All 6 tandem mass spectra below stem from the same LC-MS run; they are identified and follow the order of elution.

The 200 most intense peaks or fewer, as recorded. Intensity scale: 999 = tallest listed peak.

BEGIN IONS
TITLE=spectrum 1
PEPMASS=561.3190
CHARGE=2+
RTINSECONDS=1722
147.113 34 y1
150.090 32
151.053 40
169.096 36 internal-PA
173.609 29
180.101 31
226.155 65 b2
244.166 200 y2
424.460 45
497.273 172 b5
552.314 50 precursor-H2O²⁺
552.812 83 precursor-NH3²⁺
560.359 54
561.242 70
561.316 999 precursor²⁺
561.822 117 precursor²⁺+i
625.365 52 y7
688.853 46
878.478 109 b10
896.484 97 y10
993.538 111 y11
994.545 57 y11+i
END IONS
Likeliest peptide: KPAEAPAAAAPK
Confidence: 90%
Monoisotopic mass: 1120.6241 Da
Share of listed intensity explained: 86%
Precursor neutral mass: 1120.623 Da

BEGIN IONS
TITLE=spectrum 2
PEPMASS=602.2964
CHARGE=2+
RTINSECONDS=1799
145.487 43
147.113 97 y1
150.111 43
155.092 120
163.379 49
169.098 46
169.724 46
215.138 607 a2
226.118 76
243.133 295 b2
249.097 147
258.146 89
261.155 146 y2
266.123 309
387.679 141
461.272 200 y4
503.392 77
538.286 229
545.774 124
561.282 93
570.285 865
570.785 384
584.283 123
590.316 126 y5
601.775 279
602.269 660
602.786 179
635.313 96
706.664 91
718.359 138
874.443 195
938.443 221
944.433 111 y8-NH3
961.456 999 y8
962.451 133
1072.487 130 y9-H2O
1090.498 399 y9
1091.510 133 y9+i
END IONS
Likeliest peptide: IEDQQESLNK
Confidence: 99%
Monoisotopic mass: 1202.5779 Da
Share of listed intensity explained: 39%
Precursor neutral mass: 1202.578 Da

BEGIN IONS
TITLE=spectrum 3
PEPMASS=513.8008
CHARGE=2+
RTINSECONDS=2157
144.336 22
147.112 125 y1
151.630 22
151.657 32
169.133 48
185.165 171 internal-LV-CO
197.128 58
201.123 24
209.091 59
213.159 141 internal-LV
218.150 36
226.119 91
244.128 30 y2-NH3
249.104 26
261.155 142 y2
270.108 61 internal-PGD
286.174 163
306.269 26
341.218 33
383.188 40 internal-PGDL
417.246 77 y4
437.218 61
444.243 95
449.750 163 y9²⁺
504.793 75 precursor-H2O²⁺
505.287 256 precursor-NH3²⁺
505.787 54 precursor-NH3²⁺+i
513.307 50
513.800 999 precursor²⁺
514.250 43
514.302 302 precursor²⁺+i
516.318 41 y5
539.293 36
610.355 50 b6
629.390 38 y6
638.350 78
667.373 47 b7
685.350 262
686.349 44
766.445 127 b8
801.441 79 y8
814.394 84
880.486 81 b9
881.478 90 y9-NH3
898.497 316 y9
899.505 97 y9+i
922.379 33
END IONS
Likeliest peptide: KPGDLVGVNK
Confidence: 99%
Monoisotopic mass: 1025.5869 Da
Share of listed intensity explained: 72%
Precursor neutral mass: 1025.587 Da

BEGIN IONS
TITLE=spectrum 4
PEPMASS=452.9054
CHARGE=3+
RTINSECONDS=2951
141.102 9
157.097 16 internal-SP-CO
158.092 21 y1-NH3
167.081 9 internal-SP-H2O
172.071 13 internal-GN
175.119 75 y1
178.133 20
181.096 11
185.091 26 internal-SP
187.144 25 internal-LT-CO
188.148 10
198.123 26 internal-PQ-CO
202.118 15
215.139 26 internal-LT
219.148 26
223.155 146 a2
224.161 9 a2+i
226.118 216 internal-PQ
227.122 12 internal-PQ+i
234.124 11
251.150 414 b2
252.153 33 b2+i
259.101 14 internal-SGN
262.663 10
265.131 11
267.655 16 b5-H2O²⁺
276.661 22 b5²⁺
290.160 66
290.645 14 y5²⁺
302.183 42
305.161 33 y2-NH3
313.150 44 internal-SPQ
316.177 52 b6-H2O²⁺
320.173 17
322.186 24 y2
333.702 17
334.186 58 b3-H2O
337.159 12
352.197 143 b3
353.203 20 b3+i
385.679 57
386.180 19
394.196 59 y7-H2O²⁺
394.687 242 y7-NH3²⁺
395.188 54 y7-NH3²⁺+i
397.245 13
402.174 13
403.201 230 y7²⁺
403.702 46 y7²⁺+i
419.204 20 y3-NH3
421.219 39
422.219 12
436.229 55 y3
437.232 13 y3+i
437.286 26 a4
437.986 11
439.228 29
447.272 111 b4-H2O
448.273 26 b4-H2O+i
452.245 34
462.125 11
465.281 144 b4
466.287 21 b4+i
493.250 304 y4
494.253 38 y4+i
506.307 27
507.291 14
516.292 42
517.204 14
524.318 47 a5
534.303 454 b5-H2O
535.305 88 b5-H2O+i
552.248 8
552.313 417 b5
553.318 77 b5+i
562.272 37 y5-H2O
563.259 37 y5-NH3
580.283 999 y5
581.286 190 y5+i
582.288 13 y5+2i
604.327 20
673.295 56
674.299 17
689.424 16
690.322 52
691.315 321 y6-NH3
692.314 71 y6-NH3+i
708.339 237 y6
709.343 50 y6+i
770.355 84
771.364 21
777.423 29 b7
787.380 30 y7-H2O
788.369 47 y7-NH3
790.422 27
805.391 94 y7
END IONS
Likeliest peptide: HLTISPQSGNFR
Confidence: 99%
Monoisotopic mass: 1355.6946 Da
Share of listed intensity explained: 87%
Precursor neutral mass: 1355.694 Da

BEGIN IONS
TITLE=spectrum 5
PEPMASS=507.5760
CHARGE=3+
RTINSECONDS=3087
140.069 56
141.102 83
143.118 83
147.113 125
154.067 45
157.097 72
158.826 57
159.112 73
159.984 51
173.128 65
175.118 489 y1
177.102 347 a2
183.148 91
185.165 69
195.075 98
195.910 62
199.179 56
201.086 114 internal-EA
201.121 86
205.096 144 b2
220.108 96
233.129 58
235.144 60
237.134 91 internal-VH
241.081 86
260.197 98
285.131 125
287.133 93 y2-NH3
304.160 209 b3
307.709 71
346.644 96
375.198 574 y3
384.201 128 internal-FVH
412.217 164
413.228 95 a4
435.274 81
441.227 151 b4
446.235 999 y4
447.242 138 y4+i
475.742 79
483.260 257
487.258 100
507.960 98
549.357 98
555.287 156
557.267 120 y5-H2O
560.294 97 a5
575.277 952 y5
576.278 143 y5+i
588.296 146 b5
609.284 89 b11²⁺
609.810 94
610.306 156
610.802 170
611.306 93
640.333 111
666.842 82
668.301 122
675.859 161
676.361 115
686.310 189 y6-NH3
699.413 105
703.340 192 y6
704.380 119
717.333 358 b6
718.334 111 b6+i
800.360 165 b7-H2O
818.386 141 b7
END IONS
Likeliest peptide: GFVHFETQEAAER
Confidence: 99%
Monoisotopic mass: 1519.7056 Da
Share of listed intensity explained: 60%
Precursor neutral mass: 1519.706 Da

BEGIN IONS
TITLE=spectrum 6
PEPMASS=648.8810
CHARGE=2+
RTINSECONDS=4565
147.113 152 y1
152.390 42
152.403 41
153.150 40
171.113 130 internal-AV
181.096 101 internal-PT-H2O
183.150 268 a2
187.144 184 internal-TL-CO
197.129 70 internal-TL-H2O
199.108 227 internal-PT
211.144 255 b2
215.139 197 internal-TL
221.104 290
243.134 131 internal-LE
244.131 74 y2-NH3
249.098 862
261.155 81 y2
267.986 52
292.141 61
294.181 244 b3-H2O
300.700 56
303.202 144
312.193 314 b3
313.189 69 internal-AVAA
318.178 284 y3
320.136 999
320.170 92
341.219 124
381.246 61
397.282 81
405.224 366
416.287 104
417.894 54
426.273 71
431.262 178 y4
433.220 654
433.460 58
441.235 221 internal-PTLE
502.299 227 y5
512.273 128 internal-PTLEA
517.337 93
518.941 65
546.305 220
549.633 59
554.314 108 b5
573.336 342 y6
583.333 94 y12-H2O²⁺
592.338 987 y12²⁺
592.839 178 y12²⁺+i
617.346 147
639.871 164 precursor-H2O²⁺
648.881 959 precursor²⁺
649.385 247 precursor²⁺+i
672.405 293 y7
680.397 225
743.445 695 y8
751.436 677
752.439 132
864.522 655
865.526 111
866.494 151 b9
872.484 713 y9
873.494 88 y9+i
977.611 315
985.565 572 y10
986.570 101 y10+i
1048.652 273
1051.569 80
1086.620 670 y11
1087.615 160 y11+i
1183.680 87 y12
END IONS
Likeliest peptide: LPTLEAVAALGNK
Confidence: 99%
Monoisotopic mass: 1295.7449 Da
Share of listed intensity explained: 58%
Precursor neutral mass: 1295.747 Da

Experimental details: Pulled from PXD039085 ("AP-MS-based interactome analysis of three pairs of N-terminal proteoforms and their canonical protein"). This sample is of Homo sapiens origin. Conditions of this sample: strain: HEK293T; material: cells (anti-FLAG pull-down from lysate); treatment: bait PAIP1-FLAG canonical (full-length). Proteolysis was carried out with trypsin. Mass spectrometer Q Exactive HF, fragmentation HCD.